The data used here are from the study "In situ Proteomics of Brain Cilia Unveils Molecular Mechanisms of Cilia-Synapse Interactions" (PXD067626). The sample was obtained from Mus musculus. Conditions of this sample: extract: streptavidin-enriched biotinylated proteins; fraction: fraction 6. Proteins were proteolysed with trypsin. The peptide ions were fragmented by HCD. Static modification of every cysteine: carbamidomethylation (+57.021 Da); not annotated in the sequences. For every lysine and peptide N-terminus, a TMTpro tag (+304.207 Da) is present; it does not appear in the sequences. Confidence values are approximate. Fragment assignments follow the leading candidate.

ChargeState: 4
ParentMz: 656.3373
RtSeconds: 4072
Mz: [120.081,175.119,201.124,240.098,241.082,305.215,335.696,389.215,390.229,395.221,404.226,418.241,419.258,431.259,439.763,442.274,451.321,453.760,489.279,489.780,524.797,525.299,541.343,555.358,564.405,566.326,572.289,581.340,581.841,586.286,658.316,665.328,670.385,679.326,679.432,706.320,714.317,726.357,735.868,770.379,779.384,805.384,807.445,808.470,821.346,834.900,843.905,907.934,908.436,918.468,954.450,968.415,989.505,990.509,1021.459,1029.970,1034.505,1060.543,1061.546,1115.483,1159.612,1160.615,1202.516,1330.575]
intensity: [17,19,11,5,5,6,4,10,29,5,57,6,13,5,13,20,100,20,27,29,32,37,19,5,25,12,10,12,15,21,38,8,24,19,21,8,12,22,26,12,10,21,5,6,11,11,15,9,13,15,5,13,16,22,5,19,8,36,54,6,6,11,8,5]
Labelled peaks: immonium F = 120.081 | cleaved tag = 305.215 | b1 = 419.258 | y1 = 451.321 | y2 = 564.405 | b2 = 566.326 | b7++ = 586.286 | b8++ = 679.326 | y3 = 679.432 | b3 = 726.357 | b9++ = 735.868 | b10-H2O++ = 770.379 | b10++ = 779.384 | y4 = 808.470 | b11-H2O++ = 834.900 | b11++ = 843.905 | b12++ = 907.934 | b12++ isotope = 908.436 | b14-NH3++ = 1021.459 | b14++ = 1029.970 | b6 = 1034.505
Possible sequences:
1) NFCPPNHWLSEQEDIK (0.99)
Modified residues: only the fixed ones; Chemical formula: C105[13C]14H178N26[15N]4O34S; Error: +0.3 ppm; Share of listed intensity explained: 35%; Cleavages seen: 13 of 15; From protein: Ubiquitin-protein ligase E3C (Ube3c, Q80U95); Location: 620-635
Likely co-fragmented peptide: HLDHVAALFPGDVDR (3+, m/z 656.02): y1 = 175.119 | y3 = 389.215 | b2 = 555.358 | y6 = 658.316 | b3 = 670.385 | y7 = 805.384 | b4 = 807.445 | y8 = 918.468 | y9 = 989.505 | y10 = 1060.543 | y11 = 1159.612